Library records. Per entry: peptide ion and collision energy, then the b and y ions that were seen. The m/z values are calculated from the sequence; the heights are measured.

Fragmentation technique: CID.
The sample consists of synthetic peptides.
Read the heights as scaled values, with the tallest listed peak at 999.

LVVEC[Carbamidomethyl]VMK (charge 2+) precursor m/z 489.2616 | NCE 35
213.160: 320 <b2>
278.153: 20 <y2>
312.228: 40 <b3>
383.185: 100 <y6++>
441.271: 20 <b4>
537.252: 50 <y4>
666.295: 190 <y5>
700.370: 20 <b6>
765.363: 999 <y6>
831.410: 50 <b7>
864.432: 40 <y7>

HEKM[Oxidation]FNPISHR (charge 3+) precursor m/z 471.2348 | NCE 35
175.119: 108 <y1>
267.109: 81 <b2>
305.177: 405 <y5++>
312.178: 54 <y2>
345.157: 135 <b5++>
362.198: 513 <y6++>
395.204: 54 <b3>
399.210: 594 <y3>
402.179: 135 <b6++>
435.733: 81 <y7++>
507.247: 135 <b8++>
509.250: 54 <y8++>
512.294: 135 <y4>
542.239: 54 <b4>
573.298: 243 <y9++>
609.347: 999 <y5>
619.293: 162 <b10++>
637.819: 297 <y10++>
689.308: 81 <b5>
723.390: 54 <y6>
803.350: 135 <b6>

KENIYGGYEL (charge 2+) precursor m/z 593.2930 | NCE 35
258.145: 40 <b2>
261.145: 120 <y2>
372.188: 50 <b3>
381.693: 20 <b7++>
424.208: 70 <y3>
463.224: 110 <b8++>
481.229: 70 <y4>
485.272: 849 <b4>
527.746: 999 <b9++>
538.251: 470 <y5>
648.335: 719 <b5>
701.314: 839 <y6>
705.357: 170 <b6>
762.378: 190 <b7>
814.398: 60 <y7>
925.441: 669 <b8>
928.441: 50 <y8>
1054.484: 829 <b9>

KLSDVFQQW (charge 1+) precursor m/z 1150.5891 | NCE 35
333.156: 10 <y2>
444.245: 120 <b4>
461.214: 20 <y3>
543.314: 210 <b5>
608.283: 50 <y4>
690.382: 330 <b6>
707.351: 80 <y5>
818.441: 579 <b7>
822.378: 10 <y6>
909.410: 30 <y7>
946.499: 999 <b8>
1022.494: 50 <y8>

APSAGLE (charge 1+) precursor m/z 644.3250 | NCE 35
256.129: 70 <b3>
261.145: 40 <y2>
318.166: 30 <y3>
327.166: 140 <b4>
384.188: 130 <b5>
389.203: 80 <y4>
476.235: 60 <y5>
497.272: 999 <b6>
573.288: 180 <y6>

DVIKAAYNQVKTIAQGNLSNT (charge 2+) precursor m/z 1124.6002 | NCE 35
328.187: 20 <b3>
434.225: 90 <y4>
456.282: 40 <b4>
527.319: 140 <b5>
548.267: 60 <y5>
551.798: 20 <b10++>
598.356: 150 <b6>
605.289: 100 <y6>
623.344: 10 <y12++>
666.370: 30 <b12++>
687.373: 20 <y13++>
733.348: 230 <y7>
744.394: 40 <y14++>
758.430: 80 <b14++>
761.419: 160 <b7>
804.385: 529 <y8>
822.459: 60 <b15++>
825.926: 10 <y15++>
850.970: 40 <b16++>
861.444: 40 <y16++>
875.462: 80 <b8>
896.963: 30 <y17++>
907.992: 160 <b17++>
917.469: 110 <y9>
961.010: 340 <y18++>
964.534: 370 <b18++>
1003.521: 130 <b9>
1008.050: 100 <b19++>
1017.553: 150 <y19++>
1018.516: 200 <y10>
1065.071: 789 <b20++>
1067.087: 280 <y20++>
1102.589: 400 <b10>
1146.611: 559 <y11>
1230.684: 420 <b11>
1245.680: 240 <y12>
1331.732: 140 <b12>
1373.738: 120 <y13>
1444.816: 999 <b13>
1487.781: 290 <y14>
1515.853: 559 <b14>
1643.911: 500 <b15>
1650.845: 230 <y15>
1700.933: 60 <b16>
1721.882: 200 <y16>
1792.919: 210 <y17>
1814.976: 30 <b17>
1921.014: 20 <y18>

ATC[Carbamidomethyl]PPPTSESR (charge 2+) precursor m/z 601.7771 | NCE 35
262.151: 10 <y2>
333.123: 140 <b3>
387.193: 30 <y7++>
430.175: 20 <b4>
435.719: 260 <y8++>
478.226: 10 <y4>
515.735: 809 <y9++>
566.259: 10 <y10++>
579.273: 20 <y5>
676.326: 10 <y6>
725.329: 30 <b7>
773.379: 70 <y7>
870.432: 999 <y8>
941.403: 10 <b9>
1030.462: 20 <y9>

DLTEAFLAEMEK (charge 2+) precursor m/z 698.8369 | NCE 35
229.118: 47 <b2>
276.155: 59 <y2>
330.166: 106 <b3>
407.196: 317 <y3>
459.209: 71 <b4>
530.246: 306 <b5>
536.238: 999 <y4>
584.781: 458 <y10++>
607.276: 858 <y5>
641.323: 24 <y11++>
677.314: 341 <b6>
720.360: 552 <y6>
790.398: 482 <b7>
861.435: 752 <b8>
867.428: 870 <y7>
938.465: 611 <y8>
990.478: 341 <b9>
1067.508: 341 <y9>
1121.518: 118 <b10>
1168.555: 341 <y10>
1250.561: 212 <b11>

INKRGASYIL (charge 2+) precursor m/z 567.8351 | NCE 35
228.134: 20 <b2>
245.186: 40 <y2>
364.214: 30 <b7++>
445.746: 150 <b8++>
454.272: 40 <y8++>
495.281: 10 <y4>
502.288: 999 <b9++>
511.293: 160 <y9++>
512.330: 40 <b4>
640.389: 50 <b6>
727.421: 20 <b7>
779.441: 10 <y7>
890.484: 130 <b8>
907.536: 20 <y8>
1003.568: 30 <b9>

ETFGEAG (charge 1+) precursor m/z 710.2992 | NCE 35
276.119: 12 <y3>
333.140: 59 <y4>
378.166: 36 <b3>
435.187: 143 <b4>
480.209: 357 <y5>
564.230: 738 <b5>
581.257: 24 <y6>
635.267: 999 <b6>

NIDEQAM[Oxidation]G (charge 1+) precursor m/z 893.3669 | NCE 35
294.112: 20 <y3>
343.161: 30 <b3>
422.170: 120 <y4>
472.204: 90 <b4>
551.213: 80 <y5>
600.262: 220 <b5>
666.240: 170 <y6>
671.299: 629 <b6>
779.324: 50 <y7>
818.335: 999 <b7>

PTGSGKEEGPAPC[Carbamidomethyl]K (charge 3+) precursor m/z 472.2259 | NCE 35
199.108: 70 <b2>
286.647: 40 <y5++>
315.157: 30 <y6++>
329.164: 20 <b7++>
343.161: 10 <b4>
393.685: 80 <b8++>
404.196: 170 <y3>
422.196: 30 <b9++>
506.241: 30 <b11++>
528.278: 40 <b6>
536.758: 40 <y10++>
572.286: 100 <y5>
580.274: 50 <y11++>
608.785: 999 <y12++>
629.308: 150 <y6>
634.782: 40 <b13++>
659.309: 649 <y13++>
758.350: 30 <y7>
786.363: 20 <b8>
843.384: 10 <b9>
887.393: 20 <y8>
1011.474: 10 <b11>

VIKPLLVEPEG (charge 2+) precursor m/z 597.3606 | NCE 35
205.082: 80 <y2>
213.160: 40 <b2>
302.135: 659 <y3>
341.255: 60 <b3>
431.177: 509 <y4>
491.284: 20 <y9++>
495.323: 30 <b9++>
530.246: 60 <y5>
547.826: 10 <y10++>
551.392: 170 <b5>
559.845: 170 <b10++>
643.330: 80 <y6>
664.476: 150 <b6>
763.544: 999 <b7>
853.467: 500 <y8>
892.587: 799 <b8>
981.562: 190 <y9>

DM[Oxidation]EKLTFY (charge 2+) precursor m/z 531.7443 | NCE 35
182.081: 529 <y1>
263.070: 80 <b2>
329.150: 430 <y2>
367.673: 20 <b6++>
392.112: 60 <b3>
400.713: 70 <y6++>
430.197: 80 <y3>
441.207: 599 <b7++>
474.231: 80 <y7++>
520.207: 70 <b4>
543.281: 20 <y4>
633.291: 110 <b5>
671.376: 120 <y5>
734.339: 450 <b6>
800.419: 220 <y6>
881.407: 999 <b7>